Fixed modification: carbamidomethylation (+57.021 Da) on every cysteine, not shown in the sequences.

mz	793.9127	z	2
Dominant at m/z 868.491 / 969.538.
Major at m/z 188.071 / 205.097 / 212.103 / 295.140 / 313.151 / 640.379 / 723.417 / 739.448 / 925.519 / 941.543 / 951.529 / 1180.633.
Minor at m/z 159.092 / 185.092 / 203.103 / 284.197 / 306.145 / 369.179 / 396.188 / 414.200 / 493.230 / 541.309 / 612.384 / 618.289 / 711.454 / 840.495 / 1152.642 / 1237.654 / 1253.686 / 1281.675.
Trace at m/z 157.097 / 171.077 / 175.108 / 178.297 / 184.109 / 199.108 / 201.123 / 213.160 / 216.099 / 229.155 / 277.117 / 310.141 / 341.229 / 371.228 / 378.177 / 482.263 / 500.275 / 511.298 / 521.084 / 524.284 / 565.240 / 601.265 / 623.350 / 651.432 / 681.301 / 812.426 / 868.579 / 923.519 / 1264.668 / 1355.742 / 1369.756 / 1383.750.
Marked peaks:
ion	m/z
y1 +W	205.097
y2 +T	306.145
y5 +PNT	618.289
b3 +ALR	341.229
b5 +EA	541.309
b6 +V	640.379
b7 +V	739.448
b8 +E	868.491
b9 +T	969.538
b11 +PN	1180.633
b12 +T	1281.675
y5-NH3	601.265
b5-NH3	524.284
b6-NH3	623.350
b9-H2O	951.529
a6	612.384
a7	711.454
a8	840.495
a9	941.543
a11	1152.642
a12	1253.686
internal TT-CO	175.108
internal PN-CO	184.109
internal TT-H2O	185.092
internal TP	199.108
internal TT	203.103
internal PN	212.103
internal NT	216.099
internal TPN-H2O	295.140
internal TPN	313.151
internal TPNT	414.200
imm W	159.092
Candidates:
  ALREAVVETPNTTW (99%)
Modifications: none
Calculated monoisotopic mass: 1585.8100 Da
Precursor error: +0.5 ppm
Share of listed intensity explained: 68%
Cleavages seen: 9 of 13
Neutral mass: 1585.811 Da
Cleavage: one end was not made by the enzyme
Order not fixed by the main ion series: A1-R3, E4-A5, P10-N11

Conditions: The sample comes from Caenorhabditis elegans. Sample details: strain: syp-4::ha(ie29); gfp::cosa-1(meIs8); genotype: HA-tagged SYP-4, GFP-tagged COSA-1; material: meiotic nuclei from germline; time: young adult (48 hours after L1); medium: peptone-enriched nematode growth medium with E. coli OP50; treatment: bait: anti-HA antibody (SYP-4::HA); extract: anti-HA immunoprecipitation, in-gel digestion. The protease here was chymotrypsin.